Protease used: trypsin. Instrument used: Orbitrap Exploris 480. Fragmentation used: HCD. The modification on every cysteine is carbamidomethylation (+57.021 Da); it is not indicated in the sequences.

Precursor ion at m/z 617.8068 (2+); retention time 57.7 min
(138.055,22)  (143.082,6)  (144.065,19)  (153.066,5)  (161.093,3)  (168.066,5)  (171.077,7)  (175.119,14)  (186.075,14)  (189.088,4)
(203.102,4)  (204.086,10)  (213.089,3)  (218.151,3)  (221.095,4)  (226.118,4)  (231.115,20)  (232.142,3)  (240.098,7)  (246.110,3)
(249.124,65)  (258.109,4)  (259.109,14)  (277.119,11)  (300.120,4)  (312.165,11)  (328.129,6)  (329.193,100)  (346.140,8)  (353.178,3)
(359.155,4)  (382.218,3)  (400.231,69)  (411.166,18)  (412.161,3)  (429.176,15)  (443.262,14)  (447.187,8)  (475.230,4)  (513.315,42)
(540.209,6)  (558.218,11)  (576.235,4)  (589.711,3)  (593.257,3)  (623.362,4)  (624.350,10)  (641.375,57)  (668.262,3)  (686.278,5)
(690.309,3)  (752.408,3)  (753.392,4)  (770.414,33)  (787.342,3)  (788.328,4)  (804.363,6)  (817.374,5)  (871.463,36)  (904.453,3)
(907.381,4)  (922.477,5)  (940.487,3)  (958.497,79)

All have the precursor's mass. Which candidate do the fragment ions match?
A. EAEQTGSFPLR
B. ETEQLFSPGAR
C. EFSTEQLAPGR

C, i.e. EFSTEQLAPGR.

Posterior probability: 99%
Labelled peaks:
161.09 → internal-ST-CO
171.08 → internal-ST-H2O
175.12 → y1
189.09 → internal-ST
226.12 → internal-APG
232.14 → y2
240.10 → internal-EQ-H2O
249.12 → a2
258.11 → internal-EQ
259.11 → b2-H2O
277.12 → b2
312.17 → y3-NH3
329.19 → y3
346.14 → b3-H2O
359.16 → internal-TEQ
382.22 → y4-H2O
400.23 → y4
447.19 → b4-H2O
513.32 → y5
576.24 → b5-H2O
624.35 → y6-NH3
641.38 → y6
752.41 → y7-H2O
753.39 → y7-NH3
770.41 → y7
817.37 → b7-H2O
871.46 → y8
940.49 → y9-H2O
958.50 → y9